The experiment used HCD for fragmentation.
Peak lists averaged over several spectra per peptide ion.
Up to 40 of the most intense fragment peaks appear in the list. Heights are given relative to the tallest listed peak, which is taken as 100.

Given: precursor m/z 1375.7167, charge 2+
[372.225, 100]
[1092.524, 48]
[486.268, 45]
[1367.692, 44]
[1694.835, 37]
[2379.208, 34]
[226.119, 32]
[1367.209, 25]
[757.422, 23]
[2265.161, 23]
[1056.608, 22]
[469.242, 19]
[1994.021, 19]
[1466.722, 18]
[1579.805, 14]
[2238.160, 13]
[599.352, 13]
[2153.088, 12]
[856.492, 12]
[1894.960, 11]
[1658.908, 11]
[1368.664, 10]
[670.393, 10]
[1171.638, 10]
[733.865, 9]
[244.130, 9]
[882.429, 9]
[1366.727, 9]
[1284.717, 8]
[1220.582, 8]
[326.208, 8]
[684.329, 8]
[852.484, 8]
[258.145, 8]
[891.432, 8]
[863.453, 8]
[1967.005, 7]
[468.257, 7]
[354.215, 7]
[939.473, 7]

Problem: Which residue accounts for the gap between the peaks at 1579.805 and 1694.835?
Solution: A residue mass of 115.027, that of aspartate (D), matches the observed gap of 115.030.

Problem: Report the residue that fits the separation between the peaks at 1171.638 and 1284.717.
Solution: Difference 113.079, in line with leucine or isoleucine (L/I) (residue mass 113.084).

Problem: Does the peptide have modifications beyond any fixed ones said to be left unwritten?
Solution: None to report.

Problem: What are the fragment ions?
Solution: y3+ +PQK = 372.23, y4+ +N = 486.27, y5+ +I = 599.35, y6+ +A = 670.39, y7+ +S = 757.42, y8+ +V = 856.49, y10+ +SI = 1056.61, y11+ +D = 1171.64, y12+ +I = 1284.72, y15+ +QFV = 1658.91, b7+ = 863.45, b9+ +ND = 1092.52, b10+ +Q = 1220.58, b12+ +FV = 1466.72, b12++ = 733.87, b13+ +I = 1579.81, b14+ +D = 1694.84, b15++ +S = 891.43, b16+ +I = 1894.96, b17+ +V = 1994.02, b20+ +SAI = 2265.16, b21+ +N = 2379.21, y2-NH3+ = 258.15, y3-H2O+ = 354.22, y4-H2O+ = 468.26, y4-NH3+ = 469.24, b15-H2O++ = 882.43, b16-NH3++ = 939.47, prec-NH3++ = 1367.21, internal-PQ = 226.12, prec-NH3++ isotope = 1367.69

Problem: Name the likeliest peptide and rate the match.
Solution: RFGQNFLNDQFVIDSIVSAINPQK [almost certain, 99%]

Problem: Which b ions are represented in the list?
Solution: b7, b9, b10, b12, b13, b14, b15, b16, b17, b20 and b21.